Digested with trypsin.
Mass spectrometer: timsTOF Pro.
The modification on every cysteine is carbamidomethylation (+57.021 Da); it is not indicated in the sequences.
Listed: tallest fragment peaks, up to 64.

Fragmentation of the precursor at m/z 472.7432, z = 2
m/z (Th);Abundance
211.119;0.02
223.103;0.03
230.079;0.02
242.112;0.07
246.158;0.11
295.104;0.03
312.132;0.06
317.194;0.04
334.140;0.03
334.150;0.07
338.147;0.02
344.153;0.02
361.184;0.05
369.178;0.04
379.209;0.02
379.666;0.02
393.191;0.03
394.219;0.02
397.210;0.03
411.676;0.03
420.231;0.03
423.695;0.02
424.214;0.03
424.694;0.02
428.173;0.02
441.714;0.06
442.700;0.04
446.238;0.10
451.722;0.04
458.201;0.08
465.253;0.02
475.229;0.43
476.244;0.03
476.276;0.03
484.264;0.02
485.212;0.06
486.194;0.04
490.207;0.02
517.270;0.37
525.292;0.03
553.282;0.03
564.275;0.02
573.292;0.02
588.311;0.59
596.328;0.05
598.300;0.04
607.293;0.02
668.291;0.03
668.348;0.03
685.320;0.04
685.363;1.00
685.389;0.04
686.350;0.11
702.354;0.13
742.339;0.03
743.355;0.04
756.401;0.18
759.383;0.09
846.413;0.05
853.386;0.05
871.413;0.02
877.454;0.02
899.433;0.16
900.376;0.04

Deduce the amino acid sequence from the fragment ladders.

Neutral precursor mass: 943.472 Da, from m/z 472.7432 at charge 2+.

y ladder from the C-terminus, baseline water + proton = 19.018:
y2 246.158: +227.140 = a gap (could be A + R, or L/I + N, or Q + V, in either order)
y3 317.194: +71.036 = A
y4 446.238: +129.044 = E
y5 517.270: +71.032 = A
y6 588.311: +71.041 = A
y7 685.363: +97.052 = P
y8 756.401: +71.038 = A
Last y -> MH+ (whole peptide): 188.08 = a gap (could be G + M, or S + T, in either order)

Sequence with mass gaps: [gap 188.08]APAAEA[gap 227.140].

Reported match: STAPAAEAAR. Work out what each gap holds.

- ST: calculated 188.080, observed 188.08
- AR: calculated 227.138, observed 227.140
The whole peptide comes to 943.472 Da, against 943.472 measured.

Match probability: 99%
Assigned peaks: 242.11 b3-H2O+; 246.16 y2+; 317.19 y3+; 369.18 int(PAAE); 446.24 y4+; 517.27 y5+; 588.31 y6+; 685.36 y7+; 756.40 y8+